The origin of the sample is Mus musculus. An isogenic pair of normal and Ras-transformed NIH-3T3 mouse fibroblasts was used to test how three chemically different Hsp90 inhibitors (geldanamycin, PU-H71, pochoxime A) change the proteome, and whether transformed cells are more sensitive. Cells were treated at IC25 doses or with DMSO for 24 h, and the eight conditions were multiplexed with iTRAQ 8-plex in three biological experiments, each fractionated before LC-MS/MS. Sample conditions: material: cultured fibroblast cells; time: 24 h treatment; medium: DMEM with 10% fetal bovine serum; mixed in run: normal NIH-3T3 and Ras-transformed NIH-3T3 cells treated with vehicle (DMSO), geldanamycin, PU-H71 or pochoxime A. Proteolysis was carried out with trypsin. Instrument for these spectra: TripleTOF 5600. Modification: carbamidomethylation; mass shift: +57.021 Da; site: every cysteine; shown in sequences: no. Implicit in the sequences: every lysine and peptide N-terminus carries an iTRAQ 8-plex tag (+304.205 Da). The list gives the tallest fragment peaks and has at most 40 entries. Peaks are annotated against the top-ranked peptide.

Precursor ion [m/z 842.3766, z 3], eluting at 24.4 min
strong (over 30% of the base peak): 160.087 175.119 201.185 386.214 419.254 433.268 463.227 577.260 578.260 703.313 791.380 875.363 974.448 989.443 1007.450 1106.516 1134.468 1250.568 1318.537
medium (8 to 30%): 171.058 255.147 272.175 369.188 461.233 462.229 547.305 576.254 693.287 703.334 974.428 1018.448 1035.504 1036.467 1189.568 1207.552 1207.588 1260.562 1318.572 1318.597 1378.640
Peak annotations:
mz,ion
175.119,y1 +R
272.175,y2 +P
386.214,y3 +N
703.313,y6 +MAD
875.363,y8 +GD
974.428,y9 +V
1134.468,y10 +C
1318.537,y12 +PS
419.254,b1 +N
547.305,b2 +Q
791.380,b4 +ED
1007.450,b6 +SE
1106.516,b7 +V
1207.588,b8 +T
255.147,y2-NH3
369.188,y3-NH3
989.443,b6-H2O
1189.568,b8-H2O
Match: NQEDSEVTPSCVGDMADNPR
Posterior probability: 0.99
Monoisotopic mass: 2524.1113 Da
Bond coverage: 13 of 19
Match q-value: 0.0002
From protein: Septin-9 (Septin9, Q80UG5)
Precursor neutral mass: 2524.108 Da